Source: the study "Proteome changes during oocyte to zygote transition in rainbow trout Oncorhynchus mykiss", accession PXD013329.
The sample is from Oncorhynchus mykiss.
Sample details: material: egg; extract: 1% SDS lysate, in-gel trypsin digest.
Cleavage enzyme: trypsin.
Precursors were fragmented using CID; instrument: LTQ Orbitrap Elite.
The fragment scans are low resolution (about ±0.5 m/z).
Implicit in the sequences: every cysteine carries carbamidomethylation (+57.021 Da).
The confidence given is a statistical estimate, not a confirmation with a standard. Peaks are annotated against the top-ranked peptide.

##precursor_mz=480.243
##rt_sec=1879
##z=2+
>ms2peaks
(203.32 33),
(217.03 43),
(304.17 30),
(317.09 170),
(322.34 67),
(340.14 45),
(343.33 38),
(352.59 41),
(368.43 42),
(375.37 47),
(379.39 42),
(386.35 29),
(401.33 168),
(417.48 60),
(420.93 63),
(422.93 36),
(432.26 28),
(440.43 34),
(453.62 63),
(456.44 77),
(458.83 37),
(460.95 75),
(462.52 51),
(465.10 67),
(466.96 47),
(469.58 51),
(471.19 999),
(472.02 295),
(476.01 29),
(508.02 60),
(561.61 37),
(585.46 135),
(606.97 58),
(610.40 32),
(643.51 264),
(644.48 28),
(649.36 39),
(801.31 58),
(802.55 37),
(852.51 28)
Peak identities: 304.17 y2 +ER, 417.48 y3 +I, 585.46 y5 +PA, 401.33 y7²⁺ +SE, 375.37 b4, 471.19 precursor-H2O²⁺
Peptide candidates: {"SASEPAIER": "95%"}
PTMs: none; Monoisotopic mass: 958.4720 Da; Cleavages seen: 4 of 8; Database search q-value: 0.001; Neutral mass: 958.471 Da; Specificity: one end was not made by the enzyme